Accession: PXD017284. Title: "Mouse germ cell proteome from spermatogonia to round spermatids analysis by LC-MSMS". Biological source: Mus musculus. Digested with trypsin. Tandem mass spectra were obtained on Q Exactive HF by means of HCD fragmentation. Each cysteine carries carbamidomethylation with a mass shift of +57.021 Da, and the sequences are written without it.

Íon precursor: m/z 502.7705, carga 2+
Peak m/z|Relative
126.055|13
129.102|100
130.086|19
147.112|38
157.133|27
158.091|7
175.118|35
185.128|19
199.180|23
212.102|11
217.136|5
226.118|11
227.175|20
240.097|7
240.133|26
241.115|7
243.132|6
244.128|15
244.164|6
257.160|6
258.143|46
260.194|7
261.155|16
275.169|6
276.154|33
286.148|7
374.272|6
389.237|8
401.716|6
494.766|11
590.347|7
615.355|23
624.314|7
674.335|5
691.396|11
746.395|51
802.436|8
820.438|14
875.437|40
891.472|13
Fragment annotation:
- 175.118: y1 +R
- 615.355: y5
- 746.395: y6 +M
- 875.437: y7 +E
- 258.143: b2 +KE
- 158.091: y1-NH3
- 286.148: y2-NH3
- 240.133: b2-H2O
- 241.115: b2-NH3
Likeliest peptide: KEMIAQQR isolated at M+1
How sure: 0.85
Lower-ranked matches: something else, 0.15
PTMs: none
Theoretical neutral mass: 1002.5280 Da
Matched intensity: 33%
Bonds covered: 4 of 7
Neutral mass: 1003.526 Da (M+1 peak)